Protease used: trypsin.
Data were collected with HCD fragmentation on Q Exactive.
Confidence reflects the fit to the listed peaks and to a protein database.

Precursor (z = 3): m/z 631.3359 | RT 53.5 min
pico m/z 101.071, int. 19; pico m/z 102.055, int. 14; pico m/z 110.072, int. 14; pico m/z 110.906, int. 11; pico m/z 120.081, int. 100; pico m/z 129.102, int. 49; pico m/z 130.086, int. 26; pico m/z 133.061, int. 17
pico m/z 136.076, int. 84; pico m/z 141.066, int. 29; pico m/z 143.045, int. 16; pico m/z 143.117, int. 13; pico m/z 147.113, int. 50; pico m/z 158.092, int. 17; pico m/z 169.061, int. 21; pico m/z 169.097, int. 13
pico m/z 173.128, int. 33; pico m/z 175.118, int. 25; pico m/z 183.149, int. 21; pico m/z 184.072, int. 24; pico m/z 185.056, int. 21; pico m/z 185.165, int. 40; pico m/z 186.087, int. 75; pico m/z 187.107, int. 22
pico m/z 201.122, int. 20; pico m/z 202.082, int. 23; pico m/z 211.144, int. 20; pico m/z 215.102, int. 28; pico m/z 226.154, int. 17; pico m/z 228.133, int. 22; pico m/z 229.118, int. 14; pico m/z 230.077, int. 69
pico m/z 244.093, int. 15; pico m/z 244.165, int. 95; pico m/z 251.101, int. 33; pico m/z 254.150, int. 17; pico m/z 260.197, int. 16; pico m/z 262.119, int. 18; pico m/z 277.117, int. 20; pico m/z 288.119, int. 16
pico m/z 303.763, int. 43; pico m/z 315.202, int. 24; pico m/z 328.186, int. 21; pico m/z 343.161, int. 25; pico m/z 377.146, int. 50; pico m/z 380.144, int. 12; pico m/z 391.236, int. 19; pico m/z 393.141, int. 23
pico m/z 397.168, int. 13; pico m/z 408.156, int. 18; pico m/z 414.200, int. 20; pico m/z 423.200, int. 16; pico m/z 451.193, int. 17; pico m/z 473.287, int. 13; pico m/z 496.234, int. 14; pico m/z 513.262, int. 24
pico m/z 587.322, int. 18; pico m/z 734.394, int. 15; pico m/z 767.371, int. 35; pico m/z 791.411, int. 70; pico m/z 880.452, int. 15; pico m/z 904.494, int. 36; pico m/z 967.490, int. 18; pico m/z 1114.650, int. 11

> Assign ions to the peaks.
- 175.118: y1+
- 473.287: y4+
- 587.322: y5+
- 734.394: y6+
- 791.411: y7+
- 904.494: y8+
- 1114.650: y10+
- 328.186: b3+
- 158.092: y1-NH3+
- 185.165: a2+
- 288.119: internal TAD
- 380.144: internal DYT
- 101.071: immonium Q
- 120.081: immonium F
- 136.076: immonium Y

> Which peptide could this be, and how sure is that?
IVDYTADPLLGFNAQVR 0.99

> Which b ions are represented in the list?
b3.

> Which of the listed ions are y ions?
y1, y4, y5, y6, y7, y8 and y10.

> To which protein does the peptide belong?
RT07823p (CG42367-RB, D5SHN8), residues 140 to 156; number of other genes with the same peptide: 1.